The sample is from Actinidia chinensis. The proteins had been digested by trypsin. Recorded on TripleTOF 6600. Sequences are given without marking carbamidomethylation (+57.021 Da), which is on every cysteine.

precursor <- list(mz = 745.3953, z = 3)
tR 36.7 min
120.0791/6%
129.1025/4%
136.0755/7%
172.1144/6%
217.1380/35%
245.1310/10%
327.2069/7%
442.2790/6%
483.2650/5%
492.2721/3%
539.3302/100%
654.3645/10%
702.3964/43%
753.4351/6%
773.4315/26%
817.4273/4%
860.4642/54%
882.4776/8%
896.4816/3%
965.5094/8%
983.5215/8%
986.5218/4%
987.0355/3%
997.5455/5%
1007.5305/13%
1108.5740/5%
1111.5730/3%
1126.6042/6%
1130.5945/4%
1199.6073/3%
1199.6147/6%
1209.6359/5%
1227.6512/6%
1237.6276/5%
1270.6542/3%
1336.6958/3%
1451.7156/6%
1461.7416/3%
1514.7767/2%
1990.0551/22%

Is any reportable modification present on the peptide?
Nope.

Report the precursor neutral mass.
First m/z − 1.00728, then × 3: 2233.164 Da.

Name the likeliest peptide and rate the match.
MIPTKPMVVETFSAYPPLGR, almost certain

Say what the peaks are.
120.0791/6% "imm F"
129.1025/4% "?"
136.0755/7% "imm Y"
172.1144/6% "?"
217.1380/35% "a2"
245.1310/10% "b2"
327.2069/7% "?"
442.2790/6% "y4"
483.2650/5% "?"
492.2721/3% "?"
539.3302/100% "y5"
654.3645/10% "int PTKPMV"
702.3964/43% "y6"
753.4351/6% "?"
773.4315/26% "y7"
817.4273/4% "?"
860.4642/54% "y8"
882.4776/8% "?"
896.4816/3% "y16++"
965.5094/8% "?"
983.5215/8% "?"
986.5218/4% "y18-H2O++"
987.0355/3% "?"
997.5455/5% "b9"
1007.5305/13% "y9"
1108.5740/5% "y10"
1111.5730/3% "?"
1126.6042/6% "b10"
1130.5945/4% "?"
1199.6073/3% "?"
1199.6147/6% "?"
1209.6359/5% "b11-H2O"
1227.6512/6% "b11"
1237.6276/5% "y11"
1270.6542/3% "?"
1336.6958/3% "y12"
1451.7156/6% "?"
1461.7416/3% "b13"
1514.7767/2% "b14-H2O"
1990.0551/22% "y18"

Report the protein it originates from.
Elongation factor 1-alpha (CEY00_Acc01971, A0A2R6RXU7), residues 392 to 411.